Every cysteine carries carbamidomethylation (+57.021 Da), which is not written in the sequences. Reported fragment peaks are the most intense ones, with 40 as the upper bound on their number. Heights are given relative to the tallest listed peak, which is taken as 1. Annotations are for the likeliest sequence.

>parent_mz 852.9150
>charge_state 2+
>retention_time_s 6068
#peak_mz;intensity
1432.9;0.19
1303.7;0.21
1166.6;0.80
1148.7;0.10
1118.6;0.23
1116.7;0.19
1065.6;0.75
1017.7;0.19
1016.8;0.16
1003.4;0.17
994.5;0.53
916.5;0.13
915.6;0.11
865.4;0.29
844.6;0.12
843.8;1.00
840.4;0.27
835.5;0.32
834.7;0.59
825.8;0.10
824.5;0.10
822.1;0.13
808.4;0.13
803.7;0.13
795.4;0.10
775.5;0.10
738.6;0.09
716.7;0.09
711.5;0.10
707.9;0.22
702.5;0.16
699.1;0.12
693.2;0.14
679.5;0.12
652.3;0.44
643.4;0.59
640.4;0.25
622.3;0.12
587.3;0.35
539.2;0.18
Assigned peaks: 587.3 -> y5; 702.5 -> y6; 865.4 -> y7; 994.5 -> y8; 1065.6 -> y9; 1166.6 -> y10; 1303.7 -> y11; 652.3 -> y11 2+; 539.2 -> b4; 640.4 -> b5; 840.4 -> b7; 1003.4 -> b8; 1118.6 -> b9; 643.4 -> y11-H2O 2+; 622.3 -> b5-H2O; 843.8 -> parent-H2O 2+
Proposed peptides:
  [+26.0157]-VFEHTAEYDEAIVR	leaning

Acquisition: Material from Staphylococcus aureus subsp. aureus str. Newman was analysed. For digestion, trypsin was used. Fragmentation: CID. MS2 resolution: low (0.5 m/z tolerance).